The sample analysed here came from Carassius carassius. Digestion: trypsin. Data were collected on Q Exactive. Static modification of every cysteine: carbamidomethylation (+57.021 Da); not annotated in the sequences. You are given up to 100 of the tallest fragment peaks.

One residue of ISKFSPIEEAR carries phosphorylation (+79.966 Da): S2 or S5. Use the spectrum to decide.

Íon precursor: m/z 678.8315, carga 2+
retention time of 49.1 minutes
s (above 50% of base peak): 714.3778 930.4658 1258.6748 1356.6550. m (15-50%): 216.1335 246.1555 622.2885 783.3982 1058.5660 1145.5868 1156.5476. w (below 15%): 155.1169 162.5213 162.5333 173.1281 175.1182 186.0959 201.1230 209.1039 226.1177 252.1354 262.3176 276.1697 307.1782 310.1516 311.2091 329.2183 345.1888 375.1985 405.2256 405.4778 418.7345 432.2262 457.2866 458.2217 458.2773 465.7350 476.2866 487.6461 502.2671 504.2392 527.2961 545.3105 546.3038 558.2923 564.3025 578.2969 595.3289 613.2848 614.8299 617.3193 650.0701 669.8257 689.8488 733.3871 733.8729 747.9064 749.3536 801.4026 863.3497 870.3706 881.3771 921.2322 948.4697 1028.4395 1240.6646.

The modification is located at S5, i.e. ISKFS[Phospho]PIEEAR. Ion(s) b4 at 476.2866, y8 at 1028.4395 and y9 at 1156.5476: match for S5, no match for S2.

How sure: 99%
Annotation: 175.12 [y1], 246.16 [y2], 375.20 [y3], 504.24 [y4], 617.32 [y5], 714.38 [y6], 881.38 [y7], 1028.44 [y8], 1156.55 [y9], 622.29 [y10++], 201.12 [b2], 329.22 [b3], 476.29 [b4], 783.40 [y7-H3PO4], 930.47 [y8-H3PO4], 465.74 [y8-H3PO4++], 1058.57 [y9-H3PO4], 1145.59 [y10-H3PO4], 613.28 [y10-H2O++], 311.21 [b3-H2O], 458.28 [b4-H2O], 545.31 [b5-H3PO4], 173.13 [a2], 669.83 [precursor-H2O++], 1356.66 [precursor], 216.13 [internal-SK], 276.17 [internal-KF]